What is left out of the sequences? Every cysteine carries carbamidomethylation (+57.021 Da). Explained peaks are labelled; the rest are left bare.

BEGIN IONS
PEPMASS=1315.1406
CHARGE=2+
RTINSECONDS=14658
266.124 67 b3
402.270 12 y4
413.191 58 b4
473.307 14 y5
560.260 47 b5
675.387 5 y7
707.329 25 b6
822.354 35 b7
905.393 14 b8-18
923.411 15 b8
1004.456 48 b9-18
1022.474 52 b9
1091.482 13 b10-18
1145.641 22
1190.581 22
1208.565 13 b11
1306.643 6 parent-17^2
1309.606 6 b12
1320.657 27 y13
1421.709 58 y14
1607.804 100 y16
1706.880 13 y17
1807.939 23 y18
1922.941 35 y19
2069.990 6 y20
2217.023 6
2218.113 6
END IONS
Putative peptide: GAHFFFDTVSVTGTENIMMAAALAK (0.99)
Mods: none
Formula: C118H181N29O35S2
Bonds covered: 12 of 24
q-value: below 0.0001
Source protein: UDP-N-acetylglucosamine 1-carboxyvinyltransferase (murA, Q88P88)
Residues: 156-180
Measured neutral mass: 2628.267 Da
Residues the ladder does not order: G1-H3, S10-V11, G13-M18, M19-A20, A22-K25

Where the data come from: Sample source (organism): Pseudomonas putida KT2440. Sample conditions: strain: PaW85 (KT2440 isogenic); material: whole cells; genotype: wild type; medium: M9 glucose + casamino acids; time: mid-log phase. Proteins were proteolysed with trypsin. MS used: LTQ Orbitrap XL.